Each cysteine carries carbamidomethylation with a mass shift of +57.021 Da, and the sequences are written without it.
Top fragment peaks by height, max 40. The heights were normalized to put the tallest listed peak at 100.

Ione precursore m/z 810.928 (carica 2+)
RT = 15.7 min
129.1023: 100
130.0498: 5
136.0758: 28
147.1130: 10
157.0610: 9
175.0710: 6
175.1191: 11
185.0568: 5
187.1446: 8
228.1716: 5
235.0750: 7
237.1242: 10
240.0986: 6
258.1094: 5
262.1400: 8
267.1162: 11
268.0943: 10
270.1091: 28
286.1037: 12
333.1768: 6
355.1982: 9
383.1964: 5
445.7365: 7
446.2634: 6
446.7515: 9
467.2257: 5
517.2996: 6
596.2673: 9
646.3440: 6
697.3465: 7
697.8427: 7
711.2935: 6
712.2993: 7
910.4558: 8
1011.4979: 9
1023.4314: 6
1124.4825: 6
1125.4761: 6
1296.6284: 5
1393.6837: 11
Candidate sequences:
  VKPGDLTTYEALADK (confidence 99%)
PTMs: none
Chemical formula: C72H117N17O25
Calculated monoisotopic mass: 1619.8407 Da
Share of listed intensity explained: 58%
Bond coverage: 10 of 14
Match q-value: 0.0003
Order not fixed by the main ion series: V1-K2, G4-L6, T8-Y9
Assignments: 129.10 -> y1-H2O, 136.08 -> imm. Y, 147.11 -> y1, 228.17 -> b2, 262.14 -> y2, 270.11 -> internal PGD, 333.18 -> y3, 446.26 -> y4, 517.30 -> y5, 646.34 -> y6, 697.35 -> y13 2+, 697.84 -> y13 2+ M+1, 910.46 -> y8, 1011.50 -> y9, 1296.63 -> y12, 1393.68 -> y13

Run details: Digestion of the proteins employed trypsin. Recorded with HCD fragmentation (instrument: Q Exactive).